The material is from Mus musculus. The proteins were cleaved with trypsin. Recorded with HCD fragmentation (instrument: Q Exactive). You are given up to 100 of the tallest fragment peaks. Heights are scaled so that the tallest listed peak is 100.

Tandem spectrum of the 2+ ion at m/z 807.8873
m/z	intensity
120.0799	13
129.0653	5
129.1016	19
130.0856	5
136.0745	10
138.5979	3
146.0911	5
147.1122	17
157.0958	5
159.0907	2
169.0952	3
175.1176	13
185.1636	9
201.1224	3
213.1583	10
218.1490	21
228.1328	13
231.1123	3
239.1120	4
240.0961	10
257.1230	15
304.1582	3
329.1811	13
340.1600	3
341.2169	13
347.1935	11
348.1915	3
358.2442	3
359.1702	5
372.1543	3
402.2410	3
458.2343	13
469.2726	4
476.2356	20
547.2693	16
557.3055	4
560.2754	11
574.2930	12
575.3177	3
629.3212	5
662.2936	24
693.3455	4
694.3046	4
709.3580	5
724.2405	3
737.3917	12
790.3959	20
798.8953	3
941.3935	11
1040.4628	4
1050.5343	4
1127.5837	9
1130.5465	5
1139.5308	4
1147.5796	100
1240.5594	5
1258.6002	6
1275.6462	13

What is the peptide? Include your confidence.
{"VGAFTVVC(triox)KDAEEAK": 0.90}

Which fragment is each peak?
662.2936: y6
218.1490: y2
790.3959: y7
476.2356: y4
129.1016: a2
147.1122: y1
547.2693: y5
120.0799: imm. F
228.1328: b3
329.1811: y3-H2O
458.2343: b5-H2O
941.3935: y8
347.1935: y3
1240.5594: y11
157.0958: b2
130.0856: y1-NH3
129.0653: int GA
557.3055: b6-H2O
1040.4628: y9
1139.5308: b11
798.8953: precursor-H2O²⁺
348.1915: int FTV
201.1224: y2-NH3
575.3177: b6

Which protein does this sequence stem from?
Aspartate aminotransferase, mitochondrial (Got2, P05202), residues 288 to 302.

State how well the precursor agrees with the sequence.
The computed m/z is 807.8876; the error is therefore -0.4 ppm.

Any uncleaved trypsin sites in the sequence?
The peptide has 1, after K9.

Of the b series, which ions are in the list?
b2, b3, b6 and b11.